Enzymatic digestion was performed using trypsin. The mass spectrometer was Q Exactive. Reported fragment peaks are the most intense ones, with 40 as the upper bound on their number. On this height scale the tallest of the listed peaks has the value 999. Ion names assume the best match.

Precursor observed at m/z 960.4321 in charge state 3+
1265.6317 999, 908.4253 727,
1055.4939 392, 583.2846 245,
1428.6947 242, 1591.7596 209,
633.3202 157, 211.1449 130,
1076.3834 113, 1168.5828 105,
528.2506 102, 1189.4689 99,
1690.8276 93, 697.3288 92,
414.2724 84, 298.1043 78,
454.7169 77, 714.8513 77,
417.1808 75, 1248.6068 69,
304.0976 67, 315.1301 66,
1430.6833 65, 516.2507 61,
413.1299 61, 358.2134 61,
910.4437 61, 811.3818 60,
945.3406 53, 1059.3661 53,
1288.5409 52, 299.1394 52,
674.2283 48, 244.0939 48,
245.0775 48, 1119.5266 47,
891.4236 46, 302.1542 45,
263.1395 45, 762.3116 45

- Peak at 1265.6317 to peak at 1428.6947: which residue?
  The residue mass of tyrosine (Y) is 163.0633, which matches the gap of 163.0630.

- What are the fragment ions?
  {"211.1449": "int(PI)", "244.0939": "int(NE)", "245.0775": "int(ED)", "263.1395": "int(VY)", "298.1043": "b3-NH3", "302.1542": "int(GMI)", "304.0976": "int(DGM)", "315.1301": "b3", "358.2134": "int(PIF)", "413.1299": "b4-NH3", "417.1808": "int(DGMI)", "454.7169": "y8²⁺", "528.2506": "y9²⁺", "583.2846": "y5", "633.3202": "y11²⁺", "674.2283": "b6", "697.3288": "y6", "714.8513": "y12²⁺", "908.4253": "y8", "945.3406": "b9", "1055.4939": "y9", "1059.3661": "b10-NH3", "1076.3834": "b10", "1168.5828": "y10", "1189.4689": "b11", "1248.6068": "y11-NH3", "1265.6317": "y11", "1288.5409": "b12", "1428.6947": "y12", "1591.7596": "y13", "1690.8276": "y14"}

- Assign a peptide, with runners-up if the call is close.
  ANEDEDVDGMIVYYPIFPNNPSHDK
Probability correct: 99%

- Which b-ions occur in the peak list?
  b3, b6, b9, b10, b11 and b12.

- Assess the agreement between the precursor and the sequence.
  The error is -0.4 ppm, given a calculated m/z of 960.4325.

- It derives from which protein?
  Methylenetetrahydrofolate dehydrogenase [NAD(+)] (FUG_LOCUS431792, A0A4E9EFZ1, Gibberella zeae), residues 150 to 174.